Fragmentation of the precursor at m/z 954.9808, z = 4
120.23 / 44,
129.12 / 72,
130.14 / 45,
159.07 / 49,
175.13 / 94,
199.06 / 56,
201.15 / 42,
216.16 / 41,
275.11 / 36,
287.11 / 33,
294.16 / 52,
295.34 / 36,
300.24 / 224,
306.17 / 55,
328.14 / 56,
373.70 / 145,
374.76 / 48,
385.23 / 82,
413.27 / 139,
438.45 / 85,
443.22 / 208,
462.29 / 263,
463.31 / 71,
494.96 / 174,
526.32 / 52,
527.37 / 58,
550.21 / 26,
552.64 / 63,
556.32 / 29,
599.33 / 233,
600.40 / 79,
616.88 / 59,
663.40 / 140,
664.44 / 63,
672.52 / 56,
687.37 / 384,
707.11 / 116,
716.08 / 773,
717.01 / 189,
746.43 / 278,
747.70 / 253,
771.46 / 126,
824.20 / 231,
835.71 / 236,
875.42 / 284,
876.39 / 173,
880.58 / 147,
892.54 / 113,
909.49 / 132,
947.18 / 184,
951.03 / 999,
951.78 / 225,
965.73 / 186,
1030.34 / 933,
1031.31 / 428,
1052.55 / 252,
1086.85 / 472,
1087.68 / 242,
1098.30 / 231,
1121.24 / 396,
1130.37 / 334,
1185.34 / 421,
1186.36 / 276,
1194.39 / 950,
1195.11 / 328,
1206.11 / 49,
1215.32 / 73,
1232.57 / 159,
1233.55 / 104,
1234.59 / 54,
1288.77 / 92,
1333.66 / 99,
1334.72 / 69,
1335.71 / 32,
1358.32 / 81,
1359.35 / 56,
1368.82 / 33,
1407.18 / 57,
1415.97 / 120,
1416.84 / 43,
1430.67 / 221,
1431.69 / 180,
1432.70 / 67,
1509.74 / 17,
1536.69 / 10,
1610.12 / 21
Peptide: LADIIHHWNANRLDLFEISQPTEDLEFHGVMR
How sure: confident, 99%
Chemical formula: C171H258N48O50S
Monoisotopic mass: 3815.8842 Da
Explained intensity: 60%
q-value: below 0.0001
Source protein: Afadin (Afdn, Q9QZQ1)
Organism: Mus musculus
Ion assignments: 120.23 [imm(F)] | 159.07 [imm(W)] | 175.13 [y1] | 300.24 [b3 or y5++] | 306.17 [y2] | 373.70 [y6++] | 385.23 [a4] | 413.27 [b4] | 438.45 [y7++] | 462.29 [y4] | 463.31 [y4 isotope] | 494.96 [y8++] | 526.32 [b5] | 599.33 [y5] | 600.40 [y5 isotope] | 616.88 [y10++] | 663.40 [b6] | 664.44 [b6 isotope] | 687.37 [b17+++] | 716.08 [y12++] | 746.43 [y6] | 835.71 [b14++] | 875.42 [y7] | 876.39 [y7 isotope] | 965.73 [b16++] | 1030.34 [b17++] | 1052.55 [y26+++] | 1086.85 [b18++] | 1121.24 [b19-H2O++] | 1130.37 [b19++] | 1185.34 [b20-H2O++] | 1194.39 [b20++] | 1232.57 [y10] | 1233.55 [y10 isotope] | 1333.66 [y11] | 1334.72 [y11 isotope] | 1430.67 [y12] | 1431.69 [y12 isotope] | 1610.12 [b27++]

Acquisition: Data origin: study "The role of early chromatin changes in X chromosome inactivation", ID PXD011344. Source species: Mus musculus. Experimental condition: strain: TX1072 female embryonic stem cell line or derived clone; material: embryonic stem cell nuclear extract; extract: anti-FLAG immunoprecipitation, on-bead digest. Proteins were proteolysed with trypsin. Measured on Orbitrap Fusion (HCD). The fragment scans are low resolution (about ±0.5 m/z).